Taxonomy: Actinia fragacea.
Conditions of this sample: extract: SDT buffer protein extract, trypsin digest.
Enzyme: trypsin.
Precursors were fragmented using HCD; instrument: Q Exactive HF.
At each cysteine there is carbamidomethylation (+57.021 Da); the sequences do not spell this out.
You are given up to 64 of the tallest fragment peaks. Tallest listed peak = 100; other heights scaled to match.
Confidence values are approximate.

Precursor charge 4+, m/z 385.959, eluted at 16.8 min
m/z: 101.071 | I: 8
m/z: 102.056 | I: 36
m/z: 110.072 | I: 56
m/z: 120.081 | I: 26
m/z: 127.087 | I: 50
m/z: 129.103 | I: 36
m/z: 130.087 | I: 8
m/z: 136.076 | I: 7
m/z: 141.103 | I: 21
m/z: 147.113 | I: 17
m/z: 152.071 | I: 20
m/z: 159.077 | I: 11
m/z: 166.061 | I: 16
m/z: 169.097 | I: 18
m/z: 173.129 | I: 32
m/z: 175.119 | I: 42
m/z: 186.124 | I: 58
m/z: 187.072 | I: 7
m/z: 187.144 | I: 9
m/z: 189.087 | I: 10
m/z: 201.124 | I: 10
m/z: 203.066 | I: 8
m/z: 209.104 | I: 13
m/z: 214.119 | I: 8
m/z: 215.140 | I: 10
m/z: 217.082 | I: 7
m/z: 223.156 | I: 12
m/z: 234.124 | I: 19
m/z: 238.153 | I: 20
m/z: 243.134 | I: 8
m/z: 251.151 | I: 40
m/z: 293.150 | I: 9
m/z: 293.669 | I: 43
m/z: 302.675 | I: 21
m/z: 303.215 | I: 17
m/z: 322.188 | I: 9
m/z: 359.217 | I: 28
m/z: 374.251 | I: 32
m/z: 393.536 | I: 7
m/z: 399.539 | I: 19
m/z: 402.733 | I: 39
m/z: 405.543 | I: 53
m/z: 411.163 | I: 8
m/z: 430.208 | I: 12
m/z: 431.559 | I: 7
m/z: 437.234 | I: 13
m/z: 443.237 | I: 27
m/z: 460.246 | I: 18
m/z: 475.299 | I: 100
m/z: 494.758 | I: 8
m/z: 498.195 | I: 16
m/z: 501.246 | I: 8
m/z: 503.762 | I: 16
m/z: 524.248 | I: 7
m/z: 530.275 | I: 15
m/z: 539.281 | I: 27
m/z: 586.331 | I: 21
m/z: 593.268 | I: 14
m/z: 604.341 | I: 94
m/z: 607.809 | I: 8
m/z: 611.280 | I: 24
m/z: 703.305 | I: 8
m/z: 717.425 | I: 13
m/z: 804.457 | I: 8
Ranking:
- NVLHASDSLETAKR - 99%
Mods: none | Chemical formula: C64H109N21O23 | Theoretical neutral mass: 1539.8005 Da | Bond coverage: 12 of 13 | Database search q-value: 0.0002 | From protein: Nucleoside diphosphate kinase (LOC116296968, A0A6P8I8H1) | Neutral mass: 1539.807 Da | Order not shown by the fragments: N1-V2
Peak assignments:
* 175.12 = y1
* 303.22 = y2
* 374.25 = y3
* 475.30 = y4
* 238.15 = y4++
* 604.34 = y5
* 302.68 = y5++
* 717.43 = y6
* 359.22 = y6++
* 804.46 = y7
* 402.73 = y7++
* 460.25 = y8++
* 503.76 = y9++
* 539.28 = y10++
* 607.81 = y11++
* 405.54 = y11+++
* 443.24 = y12+++
* 214.12 = b2
* 586.33 = y5-H2O
* 293.67 = y5-H2O++
* 494.76 = y9-H2O++
* 530.28 = y10-H2O++
* 186.12 = a2
* 159.08 = int(AS)
* 173.13 = int(SL-CO)
* 201.12 = int(SL)
* 203.07 = int(SD)
* 209.10 = int(HA)
* 215.14 = int(LE-CO)
* 223.16 = int(LH-CO)
* 243.13 = int(LE)
* 251.15 = int(LH)
* 322.19 = int(LHA)
* 411.16 = int(HASD)
* 102.06 = imm E
* 110.07 = imm H